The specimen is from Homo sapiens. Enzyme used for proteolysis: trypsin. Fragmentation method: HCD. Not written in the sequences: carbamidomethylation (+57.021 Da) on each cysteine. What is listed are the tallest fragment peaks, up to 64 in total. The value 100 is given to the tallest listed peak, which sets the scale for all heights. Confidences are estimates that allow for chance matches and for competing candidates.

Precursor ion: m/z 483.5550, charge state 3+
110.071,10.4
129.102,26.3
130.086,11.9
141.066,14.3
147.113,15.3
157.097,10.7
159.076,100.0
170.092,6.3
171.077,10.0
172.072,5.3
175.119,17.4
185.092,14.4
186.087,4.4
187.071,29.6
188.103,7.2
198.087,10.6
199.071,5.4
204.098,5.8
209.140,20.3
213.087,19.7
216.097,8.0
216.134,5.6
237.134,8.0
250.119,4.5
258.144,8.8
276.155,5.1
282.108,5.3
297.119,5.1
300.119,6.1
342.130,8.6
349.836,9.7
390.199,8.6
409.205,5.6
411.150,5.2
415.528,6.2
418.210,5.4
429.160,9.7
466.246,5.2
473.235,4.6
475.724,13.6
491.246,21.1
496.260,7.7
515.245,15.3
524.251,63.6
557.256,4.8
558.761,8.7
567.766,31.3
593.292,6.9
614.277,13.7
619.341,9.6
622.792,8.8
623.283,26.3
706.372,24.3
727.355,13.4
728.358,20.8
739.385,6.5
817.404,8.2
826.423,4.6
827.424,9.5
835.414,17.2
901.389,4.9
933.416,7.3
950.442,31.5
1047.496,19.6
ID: DAQSPDESKTNEK (secure)
Mods: none
Calculated mass: 1447.6427 Da
Intensity explained: 74%
Order not fixed by the main ion series: D1-A2
Assignments: y1-H2O at 129.102, y1-NH3 at 130.086, y1 at 147.113, int(SP-CO) at 157.097, a2 at 159.076, int(SP) at 185.092, b2 at 187.071, int(QS-CO) at 188.103, int(QS-H2O) at 198.087, int(PD) at 213.087, int(QS) at 216.097, int(SK) at 216.134, y2-H2O at 258.144, y2 at 276.155, int(SPD-H2O) at 282.108, b3-H2O at 297.119, int(SPD) at 300.119, int(PDE) at 342.130, y3 at 390.199, y7-H2O 2+ at 409.205, y7 2+ at 418.210, int(SPDE) at 429.160, y4-H2O at 473.235, y8 2+ at 475.724, y4 at 491.246, y9-H2O 2+ at 515.245, y9 2+ at 524.251, int(PDESK) at 557.256, y10-H2O 2+ at 558.761, y10 2+ at 567.766, y5 at 619.341, y11-H2O 2+ at 622.792, y11-NH3 2+ at 623.283, y6 at 706.372, y7-H2O at 817.404, y7 at 835.414, y8-NH3 at 933.416, y8 at 950.442, y9 at 1047.496